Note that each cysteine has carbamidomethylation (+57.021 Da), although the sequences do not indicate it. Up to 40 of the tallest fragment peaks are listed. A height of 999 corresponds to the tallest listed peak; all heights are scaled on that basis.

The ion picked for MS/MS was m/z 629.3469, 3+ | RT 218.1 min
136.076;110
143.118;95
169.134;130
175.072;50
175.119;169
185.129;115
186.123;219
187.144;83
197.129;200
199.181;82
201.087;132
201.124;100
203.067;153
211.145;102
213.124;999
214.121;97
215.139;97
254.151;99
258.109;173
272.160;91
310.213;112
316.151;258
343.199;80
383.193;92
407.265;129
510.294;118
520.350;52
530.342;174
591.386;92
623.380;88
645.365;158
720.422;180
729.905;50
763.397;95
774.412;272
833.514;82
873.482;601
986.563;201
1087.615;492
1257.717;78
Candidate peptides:
#1 SDILAEGITIVEDINKR (prob. 99%)
Modified residues: none; Chemical formula: C81H140N22O29; Precursor mass error: +1.7 ppm; Bonds covered: 10 of 16; Protein match: Syntaxin-binding protein 2 (STXBP2, Q15833); Position in protein: 48-64; Protein's organism: Homo sapiens; Observed mass: 1885.019 Da; Residues whose order the peaks leave open: S1-D2, L4-E6, G7-I8, I14-K16
Peaks accounted for: a2 175.07; y1 175.12; b2 203.07; int. GIT-H2O 254.15; int. AEG 258.11; int. GIT 272.16; b3 316.15; y4 530.34; y5 645.37; y6 774.41; y7 873.48; y8 986.56; y9 1087.62; y11 1257.72

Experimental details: The analysed material came from Homo sapiens. Recorded for this sample: material: colon mucosa biopsy (sigmoid); clinical group: ulcerative colitis (non-inflamed tissue); method: nanoLC C18, Q Exactive Plus, positive DDA, label-free. Precursor fragmentation: HCD.